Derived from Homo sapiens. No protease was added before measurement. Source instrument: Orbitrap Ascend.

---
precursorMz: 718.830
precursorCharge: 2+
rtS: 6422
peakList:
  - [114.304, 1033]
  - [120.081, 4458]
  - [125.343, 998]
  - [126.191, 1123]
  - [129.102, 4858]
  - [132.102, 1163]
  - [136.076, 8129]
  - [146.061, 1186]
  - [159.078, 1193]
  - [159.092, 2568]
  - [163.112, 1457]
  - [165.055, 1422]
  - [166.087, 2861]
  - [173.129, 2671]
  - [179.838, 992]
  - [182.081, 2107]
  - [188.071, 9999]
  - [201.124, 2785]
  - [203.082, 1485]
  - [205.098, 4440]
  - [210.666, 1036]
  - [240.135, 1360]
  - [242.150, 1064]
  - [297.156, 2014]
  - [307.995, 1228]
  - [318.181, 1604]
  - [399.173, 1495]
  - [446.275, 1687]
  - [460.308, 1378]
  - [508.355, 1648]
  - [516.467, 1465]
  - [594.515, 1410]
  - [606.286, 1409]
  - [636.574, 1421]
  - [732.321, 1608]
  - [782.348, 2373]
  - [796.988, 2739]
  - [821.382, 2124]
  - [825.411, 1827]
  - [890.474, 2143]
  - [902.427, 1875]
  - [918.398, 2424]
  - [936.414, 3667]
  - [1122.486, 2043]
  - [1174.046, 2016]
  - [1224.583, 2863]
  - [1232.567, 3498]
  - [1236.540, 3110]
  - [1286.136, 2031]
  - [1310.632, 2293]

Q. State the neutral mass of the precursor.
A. Neutral mass = 2 × (m/z − 1.00728) = 1435.645 Da.

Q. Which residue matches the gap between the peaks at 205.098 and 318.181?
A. The gap amounts to 113.083; the matching residue is leucine or isoleucine (L/I) at residue mass 113.084.

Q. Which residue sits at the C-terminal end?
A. That is tryptophan (W).

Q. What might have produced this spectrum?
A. VTNWDDMEKIW (99%)

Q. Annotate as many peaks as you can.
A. immonium W 159.092; a2 173.129; b2 201.124; y1 205.098; b3-H2O 297.156; y2 318.181; y3 446.275; y6 821.382; y7-H2O 918.398; y7 936.414; y8 1122.486; b10 1232.567; y9 1236.540

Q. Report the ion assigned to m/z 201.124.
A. m/z 201.124: b2, the first 2 residues (VT), charge 1+.

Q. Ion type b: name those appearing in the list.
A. b2 and b10.

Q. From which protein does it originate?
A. Actin, cytoplasmic 2 (ACTG1, P63261), residues 76 to 86 (other genes whose proteins hold it: 2).

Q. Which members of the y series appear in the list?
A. y1, y2, y3, y6, y7, y8 and y9.